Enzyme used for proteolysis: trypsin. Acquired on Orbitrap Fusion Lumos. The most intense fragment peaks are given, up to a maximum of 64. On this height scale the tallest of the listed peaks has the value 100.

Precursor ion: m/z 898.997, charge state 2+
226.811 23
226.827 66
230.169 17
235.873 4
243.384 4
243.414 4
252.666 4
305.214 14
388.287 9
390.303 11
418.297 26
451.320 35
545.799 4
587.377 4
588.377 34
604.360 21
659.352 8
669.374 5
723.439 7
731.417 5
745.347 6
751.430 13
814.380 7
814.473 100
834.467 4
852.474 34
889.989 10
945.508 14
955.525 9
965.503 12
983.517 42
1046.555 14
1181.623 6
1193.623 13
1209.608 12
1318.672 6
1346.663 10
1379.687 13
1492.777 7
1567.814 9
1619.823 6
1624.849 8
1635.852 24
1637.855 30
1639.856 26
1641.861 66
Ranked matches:
1. [TMTpro]-LGEFTMPEHK[TMTpro] - 99%
Formula: C69[13C]14H131N15[15N]4O22S | Theoretical neutral mass: 1795.9788 Da | Share of listed intensity explained: 56% | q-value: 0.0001 | Precursor neutral mass: 1795.979 Da
Labelled peaks: cleaved tag at 305.214 | a1 at 390.303 | b1 at 418.297 | y1 at 451.320 | y2 at 588.377 | b3 at 604.360 | b4 at 751.430 | y4 at 814.473 | b5-H2O at 834.467 | b5 at 852.474 | p-H2O(2+) at 889.989 | y5 at 945.508 | a6 at 955.525 | b6-H2O at 965.503 | b6 at 983.517 | y6 at 1046.555 | a8 at 1181.623 | y7 at 1193.623 | b8 at 1209.608 | a9 at 1318.672 | b9 at 1346.663 | y9 at 1379.687